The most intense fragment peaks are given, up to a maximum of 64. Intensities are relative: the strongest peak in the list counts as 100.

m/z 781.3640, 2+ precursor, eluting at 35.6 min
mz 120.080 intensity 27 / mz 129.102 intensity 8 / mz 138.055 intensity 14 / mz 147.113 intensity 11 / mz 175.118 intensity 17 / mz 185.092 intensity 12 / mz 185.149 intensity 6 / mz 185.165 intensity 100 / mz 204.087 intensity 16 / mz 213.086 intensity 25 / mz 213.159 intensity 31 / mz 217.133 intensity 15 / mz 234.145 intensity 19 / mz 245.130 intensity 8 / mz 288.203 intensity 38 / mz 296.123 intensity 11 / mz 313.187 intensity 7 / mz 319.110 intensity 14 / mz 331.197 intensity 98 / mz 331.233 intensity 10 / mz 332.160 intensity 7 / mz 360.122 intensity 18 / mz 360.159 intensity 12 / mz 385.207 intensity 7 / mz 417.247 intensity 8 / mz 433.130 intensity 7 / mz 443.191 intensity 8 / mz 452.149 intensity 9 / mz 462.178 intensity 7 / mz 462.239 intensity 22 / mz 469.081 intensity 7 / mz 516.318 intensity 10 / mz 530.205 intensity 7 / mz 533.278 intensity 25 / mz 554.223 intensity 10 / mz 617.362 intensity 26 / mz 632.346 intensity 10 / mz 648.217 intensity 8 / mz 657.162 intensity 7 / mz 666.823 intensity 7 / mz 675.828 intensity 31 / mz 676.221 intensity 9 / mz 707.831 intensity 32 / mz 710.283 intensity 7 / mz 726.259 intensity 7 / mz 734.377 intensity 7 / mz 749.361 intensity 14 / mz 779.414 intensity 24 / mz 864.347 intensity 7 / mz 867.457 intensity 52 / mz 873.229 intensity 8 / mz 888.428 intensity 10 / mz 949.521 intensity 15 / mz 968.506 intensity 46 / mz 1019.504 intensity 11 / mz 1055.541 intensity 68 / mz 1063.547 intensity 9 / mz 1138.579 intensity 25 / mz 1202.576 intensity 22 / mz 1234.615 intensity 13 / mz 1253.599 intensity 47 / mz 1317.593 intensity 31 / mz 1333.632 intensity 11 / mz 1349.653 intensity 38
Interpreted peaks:
y1 +R: 175.12
y2 +L: 288.20
y3 +E: 417.25
y4 +V: 516.32
y5 +T: 617.36
y7 +SY: 867.46
y8 +T: 968.51
y9 +S: 1055.54
y10 +M(+15.99): 1202.58
y11 +D: 1317.59
y12 2+ +P: 707.83
b2 +FP: 245.13
b3 +D: 360.16
y10-CH4SO: 1138.58
y11-CH4SO: 1253.60
y12-CH4SO 2+: 675.83
b4-CH4SO: 443.19
a2: 217.13
a3: 332.16
internal-PDM(+15.99): 360.12
immonium F: 120.08
Possible identities:
1. FPDM(+15.99)STSYTVELR | confident, 99%
Mods: oxidation on M4; Calculated monoisotopic mass: 1560.7130 Da; Error: +0.3 ppm; Bond coverage: 11 of 12; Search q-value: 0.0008; Stretches of unproven order: S7-Y8

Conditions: Protease used: trypsin. For these measurements the instrument was Q Exactive HF and fragmentation was done by HCD.